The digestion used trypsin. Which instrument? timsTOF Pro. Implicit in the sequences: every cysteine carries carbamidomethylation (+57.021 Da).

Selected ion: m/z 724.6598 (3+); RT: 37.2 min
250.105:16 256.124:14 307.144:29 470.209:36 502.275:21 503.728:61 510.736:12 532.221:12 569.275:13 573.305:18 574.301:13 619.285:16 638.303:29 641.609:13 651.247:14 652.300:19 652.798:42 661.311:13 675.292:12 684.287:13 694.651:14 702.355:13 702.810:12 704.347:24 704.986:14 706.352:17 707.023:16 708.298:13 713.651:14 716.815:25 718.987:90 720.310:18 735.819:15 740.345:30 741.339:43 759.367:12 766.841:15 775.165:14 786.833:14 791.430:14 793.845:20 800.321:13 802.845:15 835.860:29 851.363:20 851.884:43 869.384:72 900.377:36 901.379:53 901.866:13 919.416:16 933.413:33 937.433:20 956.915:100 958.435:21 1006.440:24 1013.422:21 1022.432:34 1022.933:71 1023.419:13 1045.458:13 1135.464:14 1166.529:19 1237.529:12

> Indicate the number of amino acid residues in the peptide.
Residues: 18.

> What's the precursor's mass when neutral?
The neutral mass is 2170.958 Da, from (m/z − 1.00728) × 3.

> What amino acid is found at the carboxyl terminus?
Lysine, i.e. K.

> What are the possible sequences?
KMLEAMTM(ox)AEHEGQVYCK
Posterior probability: 0.98

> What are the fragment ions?
y16^2 956.915, precursor-NH3^3 718.987, y17^2 iso1 1022.933, b9-NH3^2 503.728, b15^2 851.884, y3 470.209, y15^2 900.377, y17^2 1022.432, b16^2 933.413, y14^2 835.860, y2 307.144, b9-NH3 1006.440, b6 704.347, b17^2 1013.422, b4 502.275, b14-NH3^2 793.845, b5 573.305, b10-NH3 1135.464, y13^2 800.321, y4 569.275, y11^2 684.287, y8^2 510.736, y11-H2O^2 675.292

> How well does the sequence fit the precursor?
Taking 724.6579 as the calculated m/z, the error equals +2.6 ppm.